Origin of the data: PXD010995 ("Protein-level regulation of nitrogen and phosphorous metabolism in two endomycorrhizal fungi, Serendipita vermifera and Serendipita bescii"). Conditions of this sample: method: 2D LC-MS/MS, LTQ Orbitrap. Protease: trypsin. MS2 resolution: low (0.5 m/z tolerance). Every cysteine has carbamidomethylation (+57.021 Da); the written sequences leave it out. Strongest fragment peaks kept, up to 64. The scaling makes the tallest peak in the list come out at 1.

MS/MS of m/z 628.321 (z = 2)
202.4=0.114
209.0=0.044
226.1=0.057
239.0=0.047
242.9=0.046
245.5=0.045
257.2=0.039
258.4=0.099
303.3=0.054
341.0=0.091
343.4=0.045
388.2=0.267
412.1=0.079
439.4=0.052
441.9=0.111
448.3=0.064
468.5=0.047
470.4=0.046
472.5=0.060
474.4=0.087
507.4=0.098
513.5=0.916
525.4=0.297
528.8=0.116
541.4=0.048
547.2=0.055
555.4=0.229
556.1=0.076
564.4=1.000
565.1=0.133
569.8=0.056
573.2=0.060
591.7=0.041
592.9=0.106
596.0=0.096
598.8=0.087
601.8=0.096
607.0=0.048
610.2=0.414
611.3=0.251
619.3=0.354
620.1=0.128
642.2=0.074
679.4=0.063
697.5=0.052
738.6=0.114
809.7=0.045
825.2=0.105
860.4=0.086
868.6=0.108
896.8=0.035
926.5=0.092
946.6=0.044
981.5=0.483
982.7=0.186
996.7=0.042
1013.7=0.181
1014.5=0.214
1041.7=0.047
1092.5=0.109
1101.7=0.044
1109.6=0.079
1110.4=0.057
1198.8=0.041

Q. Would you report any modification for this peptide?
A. Nope.

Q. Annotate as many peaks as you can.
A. [(388.2, "y3 +IQK"), (525.4, "y4 +H"), (697.5, "y6 +TA"), (926.5, "y8 +TQ"), (1013.7, "y9 +S"), (564.4, "y11^2+ +GG"), (1198.8, "y12 +A"), (868.6, "b10"), (981.5, "b11 +I"), (257.2, "y2-H2O"), (679.4, "y6-H2O"), (996.7, "y9-NH3"), (541.4, "b7-H2O"), (642.2, "b8-H2O"), (1092.5, "b12-NH3"), (507.4, "y4-H2O or y9^2+"), (555.4, "b12^2+ or y11-H2O^2+"), (619.3, "parent-H2O^2+"), (982.7, "b11 M+1")]

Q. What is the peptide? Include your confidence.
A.
  GAGGSTQTAHIQK (99%)

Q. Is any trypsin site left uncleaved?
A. No missed cleavages.